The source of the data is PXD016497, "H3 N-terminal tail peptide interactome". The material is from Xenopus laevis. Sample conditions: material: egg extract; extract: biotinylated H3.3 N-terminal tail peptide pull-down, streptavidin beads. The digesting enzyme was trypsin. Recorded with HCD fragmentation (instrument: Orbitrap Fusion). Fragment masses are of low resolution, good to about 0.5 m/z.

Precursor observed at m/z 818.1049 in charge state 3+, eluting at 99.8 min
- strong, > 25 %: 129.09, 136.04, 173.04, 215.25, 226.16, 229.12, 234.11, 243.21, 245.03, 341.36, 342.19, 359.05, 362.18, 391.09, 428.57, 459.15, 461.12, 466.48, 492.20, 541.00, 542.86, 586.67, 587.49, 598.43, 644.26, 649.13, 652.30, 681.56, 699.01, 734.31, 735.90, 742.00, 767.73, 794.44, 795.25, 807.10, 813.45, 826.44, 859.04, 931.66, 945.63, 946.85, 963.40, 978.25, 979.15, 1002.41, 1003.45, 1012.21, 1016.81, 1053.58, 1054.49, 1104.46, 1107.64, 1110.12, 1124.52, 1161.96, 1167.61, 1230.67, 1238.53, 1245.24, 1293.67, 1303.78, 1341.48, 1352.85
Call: IDLGVHVDGFIANVAHSFVVGASK (0.99)
Mods: none; Elemental formula: C112H174N30O32; Intensity explained: 30%; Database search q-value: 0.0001; Neutral mass: 2451.293 Da; Stretches of unproven order: I1-D2, G4-V5, H6-V7, D8-F10, A12-V14, S17-V19, G21-A22, S23-K24
Peaks accounted for: 129.09 = y1-H2O, 229.12 = b2, 234.11 = y2, 342.19 = b3, 362.18 = y4, 461.12 = y5, 644.26 = y13++, 734.31 = b7, 794.44 = y8, 931.66 = y9, 978.25 = y19++, 1002.41 = y10, 1003.45 = y10 isotope, 1053.58 = b10, 1054.49 = b10 isotope, 1110.12 = b22++